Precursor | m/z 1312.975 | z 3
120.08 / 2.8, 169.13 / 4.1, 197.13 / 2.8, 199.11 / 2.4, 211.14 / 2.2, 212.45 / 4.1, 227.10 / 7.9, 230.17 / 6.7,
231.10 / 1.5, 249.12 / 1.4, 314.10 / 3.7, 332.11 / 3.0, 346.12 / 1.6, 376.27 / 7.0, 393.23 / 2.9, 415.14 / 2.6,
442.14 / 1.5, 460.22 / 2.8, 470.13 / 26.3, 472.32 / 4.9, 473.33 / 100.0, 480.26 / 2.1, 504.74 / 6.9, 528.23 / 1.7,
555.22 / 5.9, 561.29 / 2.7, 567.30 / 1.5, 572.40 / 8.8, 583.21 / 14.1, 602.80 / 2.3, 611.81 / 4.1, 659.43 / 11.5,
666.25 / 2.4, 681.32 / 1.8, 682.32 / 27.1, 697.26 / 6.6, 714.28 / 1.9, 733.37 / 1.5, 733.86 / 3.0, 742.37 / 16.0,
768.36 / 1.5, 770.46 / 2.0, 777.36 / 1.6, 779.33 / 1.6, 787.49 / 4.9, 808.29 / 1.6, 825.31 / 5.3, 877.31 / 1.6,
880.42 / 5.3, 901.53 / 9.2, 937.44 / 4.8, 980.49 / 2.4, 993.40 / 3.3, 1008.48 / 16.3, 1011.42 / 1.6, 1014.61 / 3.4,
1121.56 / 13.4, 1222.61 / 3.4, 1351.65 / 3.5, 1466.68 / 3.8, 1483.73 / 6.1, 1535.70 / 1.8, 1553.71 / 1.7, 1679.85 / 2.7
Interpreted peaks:
| m/z | ion |
|---|---|
| 120.08 | imm F |
| 169.13 | internal PV-CO |
| 197.13 | internal PV |
| 199.11 | internal PT |
| 211.14 | internal LP |
| 227.10 | internal PE |
| 230.17 | whole tag |
| 231.10 | internal TE |
| 249.12 | internal TF |
| 314.10 | internal EDS-H2O |
| 332.11 | internal EDS |
| 346.12 | internal TED |
| 376.27 | y1+ |
| 393.23 | b1+ |
| 470.13 | internal PEY[+79.9663] |
| 473.33 | y2+ |
| 480.26 | b2+ |
| 567.30 | b3+ |
| 572.40 | y3+ |
| 583.21 | internal PEY[+79.9663]I |
| 659.43 | y4+ |
| 666.25 | internal PVPEY[+79.9663] |
| 682.32 | b4+ |
| 697.26 | internal PEY[+79.9663]IN |
| 733.37 | y10-H2O++ |
| 733.86 | y10-NH3++ |
| 742.37 | y10++ |
| 770.46 | y5-NH3+ |
| 779.33 | internal PVPEY[+79.9663]I |
| 787.49 | y5+ |
| 825.31 | internal PEY[+79.9663]INQ |
| 880.42 | b6+ |
| 901.53 | y6+ |
| 937.44 | b7+ |
| 980.49 | a8+ |
| 1008.48 | b8+ |
| 1014.61 | y7+ |
| 1121.56 | b9+ |
| 1222.61 | b10+ |
| 1351.65 | b11+ |
| 1466.68 | b12+ |
| 1483.73 | y10+ |
| 1535.70 | b13-H2O+ |
| 1553.71 | b13+ |
| 1679.85 | y12+ |
Possible peptides:
  [+229.1629]-YSSDPTGALTEDSIDDTFLPVPEY[+79.9663]INQSVPK[+229.1629] (confidence 99%)
Calculated mass: 3935.9011 Da
Bond coverage: 21 of 30
Protein: Epidermal growth factor receptor (EGFR, P00533)
Protein's organism: Homo sapiens
Measured neutral mass: 3935.903 Da
Order not fixed by the main ion series: P5-T6, I14-L19, P20-V21, P22-Y24

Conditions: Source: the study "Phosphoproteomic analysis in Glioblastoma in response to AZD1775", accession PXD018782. Sample source (organism): Homo sapiens. Recorded for this sample: strain: patient-derived xenograft line GBM12; material: glioblastoma xenograft tumour tissue; health: glioblastoma; method: TMT5plex labelling. Digestion enzyme: trypsin. Fragmentation was carried out by HCD.